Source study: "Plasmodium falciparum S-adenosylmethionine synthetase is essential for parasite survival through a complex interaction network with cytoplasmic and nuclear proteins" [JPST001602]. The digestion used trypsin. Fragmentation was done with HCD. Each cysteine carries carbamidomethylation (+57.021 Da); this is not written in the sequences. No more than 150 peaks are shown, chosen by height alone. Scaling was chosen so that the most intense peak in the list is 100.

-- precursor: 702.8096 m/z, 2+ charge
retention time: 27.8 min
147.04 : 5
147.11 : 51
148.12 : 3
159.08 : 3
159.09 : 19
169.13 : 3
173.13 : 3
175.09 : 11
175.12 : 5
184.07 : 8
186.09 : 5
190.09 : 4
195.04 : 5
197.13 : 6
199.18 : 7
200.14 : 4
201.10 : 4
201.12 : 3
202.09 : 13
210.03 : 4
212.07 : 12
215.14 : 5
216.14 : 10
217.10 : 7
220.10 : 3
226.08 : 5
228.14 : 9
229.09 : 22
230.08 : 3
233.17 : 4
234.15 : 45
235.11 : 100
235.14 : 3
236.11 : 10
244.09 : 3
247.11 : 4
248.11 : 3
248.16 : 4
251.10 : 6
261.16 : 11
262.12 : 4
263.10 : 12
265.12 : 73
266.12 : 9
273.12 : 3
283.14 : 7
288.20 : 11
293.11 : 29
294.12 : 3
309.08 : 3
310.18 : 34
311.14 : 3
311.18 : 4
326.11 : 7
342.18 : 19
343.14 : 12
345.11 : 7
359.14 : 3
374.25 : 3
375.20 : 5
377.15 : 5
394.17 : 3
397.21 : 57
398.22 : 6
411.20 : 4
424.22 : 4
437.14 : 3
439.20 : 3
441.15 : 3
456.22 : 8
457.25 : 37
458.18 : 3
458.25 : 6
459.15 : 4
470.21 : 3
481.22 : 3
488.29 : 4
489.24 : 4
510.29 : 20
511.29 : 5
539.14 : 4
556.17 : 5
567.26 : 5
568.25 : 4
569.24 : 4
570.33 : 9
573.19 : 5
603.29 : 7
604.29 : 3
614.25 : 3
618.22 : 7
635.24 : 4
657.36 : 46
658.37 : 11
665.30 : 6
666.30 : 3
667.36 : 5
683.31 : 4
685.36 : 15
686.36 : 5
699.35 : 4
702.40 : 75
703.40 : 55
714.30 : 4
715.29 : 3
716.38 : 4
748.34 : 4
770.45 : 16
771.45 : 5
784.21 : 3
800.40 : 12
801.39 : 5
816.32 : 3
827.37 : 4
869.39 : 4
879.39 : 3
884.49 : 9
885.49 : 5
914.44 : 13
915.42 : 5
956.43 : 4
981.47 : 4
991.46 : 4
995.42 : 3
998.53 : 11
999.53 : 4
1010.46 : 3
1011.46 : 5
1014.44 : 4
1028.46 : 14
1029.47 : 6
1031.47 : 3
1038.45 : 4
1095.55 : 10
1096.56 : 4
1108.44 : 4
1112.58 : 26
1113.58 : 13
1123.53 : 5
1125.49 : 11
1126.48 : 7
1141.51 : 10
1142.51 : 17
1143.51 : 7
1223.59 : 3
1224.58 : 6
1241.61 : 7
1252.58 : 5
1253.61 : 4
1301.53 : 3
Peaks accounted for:
147.11  y1
148.12  y1 isotope
235.11  a2
236.11  a2 isotope
263.10  b2
310.18  y2
311.18  y2 isotope
343.14  internal-NNN
345.11  internal-NDD
359.14  b3-H2O
377.15  b3
424.22  internal-IFY
457.25  y3
459.15  internal-NNDD
570.33  y4
685.36  y5
686.36  y5 isotope
914.44  y7
1010.46  y8-H2O
1011.46  y8-NH3
1028.46  y8
1029.47  y8 isotope
1125.49  y9-NH3
1126.48  y9-NH3 isotope
1142.51  y9
1143.51  y9 isotope
Likeliest peptide: DFNNNDDIFYK
Match confidence: confident, 99%
Mods: none; Mass error: +3.8 ppm; Intensity explained: 27%; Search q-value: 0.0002; Residues the ladder does not order: D1-F2, N5-D6
Another precursor seems to contribute: YENNNIFIYSK, charge 2, m/z 702.85; its peaks: y2 234.15, b2 293.11, y3 397.21, y4 510.29, y5 657.36, y6 770.45, y7 884.49, y8 998.53, y9 1112.58